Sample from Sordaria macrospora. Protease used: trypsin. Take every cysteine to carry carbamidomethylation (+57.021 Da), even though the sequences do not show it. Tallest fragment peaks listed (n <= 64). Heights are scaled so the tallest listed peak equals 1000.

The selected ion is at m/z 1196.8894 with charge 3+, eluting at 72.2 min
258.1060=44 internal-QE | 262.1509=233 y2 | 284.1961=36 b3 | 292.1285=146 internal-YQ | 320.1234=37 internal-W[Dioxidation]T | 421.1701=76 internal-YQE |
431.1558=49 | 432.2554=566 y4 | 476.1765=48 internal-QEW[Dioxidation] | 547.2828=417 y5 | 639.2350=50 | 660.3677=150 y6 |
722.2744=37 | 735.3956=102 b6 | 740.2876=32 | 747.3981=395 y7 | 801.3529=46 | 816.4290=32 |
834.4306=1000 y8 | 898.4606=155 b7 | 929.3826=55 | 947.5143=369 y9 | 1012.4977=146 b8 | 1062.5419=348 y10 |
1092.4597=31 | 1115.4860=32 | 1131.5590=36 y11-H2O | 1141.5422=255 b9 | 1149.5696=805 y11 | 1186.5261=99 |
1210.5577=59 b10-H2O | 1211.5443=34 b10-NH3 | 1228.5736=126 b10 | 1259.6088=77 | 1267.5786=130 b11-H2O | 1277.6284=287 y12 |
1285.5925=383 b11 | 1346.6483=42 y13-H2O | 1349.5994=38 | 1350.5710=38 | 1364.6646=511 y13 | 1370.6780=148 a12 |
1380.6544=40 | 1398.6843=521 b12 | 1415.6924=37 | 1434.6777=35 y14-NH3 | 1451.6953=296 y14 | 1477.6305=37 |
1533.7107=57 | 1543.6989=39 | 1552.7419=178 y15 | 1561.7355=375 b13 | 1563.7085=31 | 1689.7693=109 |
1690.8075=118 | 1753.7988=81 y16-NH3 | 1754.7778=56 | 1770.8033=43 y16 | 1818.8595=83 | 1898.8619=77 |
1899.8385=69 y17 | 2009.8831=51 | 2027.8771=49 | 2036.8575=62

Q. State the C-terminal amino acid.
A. The residue is arginine (R).

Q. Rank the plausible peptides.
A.
- VIAWQHYNESGIYQEW[Dioxidation]TSSQSDISSIDGLSR, 90%

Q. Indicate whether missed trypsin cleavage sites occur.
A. Zero missed sites.

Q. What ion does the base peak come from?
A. Ion y8 is the peak at m/z 834.4306: the last 8 residues (SSIDGLSR), charge 1+.

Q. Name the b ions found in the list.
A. b3, b6, b7, b8, b9, b10, b11, b12 and b13.